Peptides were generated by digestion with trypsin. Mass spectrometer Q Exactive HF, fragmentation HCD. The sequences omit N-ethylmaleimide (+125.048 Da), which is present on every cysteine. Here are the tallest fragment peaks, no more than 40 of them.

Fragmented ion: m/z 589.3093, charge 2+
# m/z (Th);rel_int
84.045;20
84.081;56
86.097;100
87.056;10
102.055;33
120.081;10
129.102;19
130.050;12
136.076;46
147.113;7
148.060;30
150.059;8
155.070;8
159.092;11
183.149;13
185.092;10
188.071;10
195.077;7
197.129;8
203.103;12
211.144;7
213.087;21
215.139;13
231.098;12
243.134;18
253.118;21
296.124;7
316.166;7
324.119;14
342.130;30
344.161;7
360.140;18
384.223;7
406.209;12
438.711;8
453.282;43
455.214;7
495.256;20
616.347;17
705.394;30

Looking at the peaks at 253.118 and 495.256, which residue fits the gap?
Gap: 242.138 | Match: lysine (K) with a diglycine remnant of ubiquitin | Residue mass: 242.138

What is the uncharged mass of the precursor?
Take the m/z, subtract 1.00728, multiply what remains by 2, and you get 1176.604 Da.

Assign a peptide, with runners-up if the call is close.
ETELPIK[GG]YA (confidence 0.99)

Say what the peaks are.
84.045 immonium E-H2O; 86.097 immonium L/I; 102.055 a1+; 136.076 immonium Y; 183.149 internal-LP-CO; 203.103 a2+; 211.144 internal-LP; 213.087 b2-H2O+; 215.139 internal-EL-CO; 231.098 b2+; 243.134 internal-EL; 253.118 y2+; 342.130 b3-H2O+; 360.140 b3+; 406.209 internal-K[GG]Y; 453.282 internal-PIK[GG]; 455.214 b4-H2O+; 495.256 y3+; 616.347 internal-PIK[GG]Y; 705.394 y5+

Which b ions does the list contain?
b2 and b3.

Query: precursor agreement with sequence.
m/z calculated: 589.3086. Resulting error: +1.2 ppm.

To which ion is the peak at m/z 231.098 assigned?
The signal at m/z 231.098 corresponds to b2+, namely the first 2 residues (ET), charge 1+.

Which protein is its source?
Probable serine--tRNA ligase, cytoplasmic (sars-1, Q18678), residues 287 to 295.